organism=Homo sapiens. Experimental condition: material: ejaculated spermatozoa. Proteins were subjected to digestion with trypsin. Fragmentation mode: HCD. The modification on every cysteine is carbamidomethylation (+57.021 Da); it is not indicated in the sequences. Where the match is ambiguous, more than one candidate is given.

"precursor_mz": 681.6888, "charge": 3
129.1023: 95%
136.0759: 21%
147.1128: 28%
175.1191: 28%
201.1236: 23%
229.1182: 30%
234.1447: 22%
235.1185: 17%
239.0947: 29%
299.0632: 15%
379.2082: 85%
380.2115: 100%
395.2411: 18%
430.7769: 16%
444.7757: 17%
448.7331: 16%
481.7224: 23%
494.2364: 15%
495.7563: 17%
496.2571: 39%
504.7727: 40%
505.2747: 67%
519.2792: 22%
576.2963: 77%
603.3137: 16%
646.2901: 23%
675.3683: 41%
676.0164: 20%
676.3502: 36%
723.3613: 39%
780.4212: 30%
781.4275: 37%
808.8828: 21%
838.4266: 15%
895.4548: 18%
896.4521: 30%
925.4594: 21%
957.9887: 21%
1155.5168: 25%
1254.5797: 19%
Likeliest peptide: KGKLPHQVDDSYVGPSTSK [confident, 99%]
Modifications: none; Molecular formula: C89H143N25O30; Calculated monoisotopic mass: 2042.0433 Da; Mass error: +0.6 ppm; Intensity explained: 44%; Backbone bonds with an ion: 11 of 18; From protein: Dynein axonemal heavy chain 7 (DNAH7, Q8WXX0); Protein's organism: Homo sapiens; Neutral mass: 2042.045 Da
Peak identities:
| m/z | ion |
|---|---|
| 129.10 | y1-H2O |
| 576.30 | y6 |
| 675.37 | y7 |
| 676.35 | p-NH3^3 iso1 |
| 896.45 | b17-H2O^2 |
| 147.11 | y1 |
| 1155.52 | y11 |
| 519.28 | y5 |
| 234.14 | y2 |
| 957.99 | y18^2 |
| 925.46 | y9 |
| 136.08 | Y immonium |
| 808.88 | y15^2 |
| 676.02 | p-NH3^3 |
| 1254.58 | y12 |
| 395.24 | b7^2 |
| 444.78 | b8^2 |
| 603.31 | b11^2 |
| 838.43 | y8 |